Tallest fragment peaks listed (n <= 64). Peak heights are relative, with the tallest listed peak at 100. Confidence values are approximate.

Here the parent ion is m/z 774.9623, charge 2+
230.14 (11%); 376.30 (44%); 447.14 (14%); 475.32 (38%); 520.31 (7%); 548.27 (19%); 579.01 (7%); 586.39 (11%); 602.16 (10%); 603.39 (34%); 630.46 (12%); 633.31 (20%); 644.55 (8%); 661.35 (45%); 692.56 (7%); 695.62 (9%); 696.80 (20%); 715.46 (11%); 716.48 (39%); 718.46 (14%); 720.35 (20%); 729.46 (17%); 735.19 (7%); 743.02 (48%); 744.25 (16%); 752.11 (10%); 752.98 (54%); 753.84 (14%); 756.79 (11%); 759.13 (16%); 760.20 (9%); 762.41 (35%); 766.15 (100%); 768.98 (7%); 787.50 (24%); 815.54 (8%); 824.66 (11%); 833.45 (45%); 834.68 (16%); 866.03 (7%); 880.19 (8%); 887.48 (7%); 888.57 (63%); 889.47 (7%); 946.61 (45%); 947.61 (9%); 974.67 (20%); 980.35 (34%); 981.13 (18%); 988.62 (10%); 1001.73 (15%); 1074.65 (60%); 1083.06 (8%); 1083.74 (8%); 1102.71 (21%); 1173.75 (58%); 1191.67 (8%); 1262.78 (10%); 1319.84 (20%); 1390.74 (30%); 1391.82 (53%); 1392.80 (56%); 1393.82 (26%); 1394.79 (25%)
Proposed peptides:
* [TMT6plex]-GC[Carbamidomethyl]TITALQVK[TMT6plex]: 99%
Modifications: a TMT 6/10/11-plex tag on the N-terminus, carbamidomethylation on C2 and a TMT 6/10/11-plex tag on K10 | Formula: C62[13C]8H123N15[15N]2O19S | Monoisotopic mass: 1547.9111 Da
Fragment annotation: 376.30 -> y1; 447.14 -> b2; 475.32 -> y2; 520.31 -> a3; 548.27 -> b3; 586.39 -> y3-NH3; 603.39 -> y3; 633.31 -> a4; 661.35 -> b4; 716.48 -> y4; 762.41 -> b5; 766.15 -> precursor-H2O++; 787.50 -> y5; 833.45 -> b6; 888.57 -> y6; 889.47 -> y6 iso1; 946.61 -> b7; 947.61 -> b7 iso1; 1001.73 -> y7; 1074.65 -> b8; 1102.71 -> y8; 1173.75 -> b9; 1262.78 -> y9

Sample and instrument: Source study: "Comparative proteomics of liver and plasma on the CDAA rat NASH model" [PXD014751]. Derived from Rattus norvegicus. Conditions of this sample: strain: Han Wistar (RjHan:WI); time: 12 weeks on diet; diet: CDAA and CSAA animals mixed in one TMT plex. The proteins had been digested by trypsin. Spectra were acquired by CID fragmentation; the instrument was Orbitrap Fusion Lumos. Fragment m/z values are accurate only to about 0.5.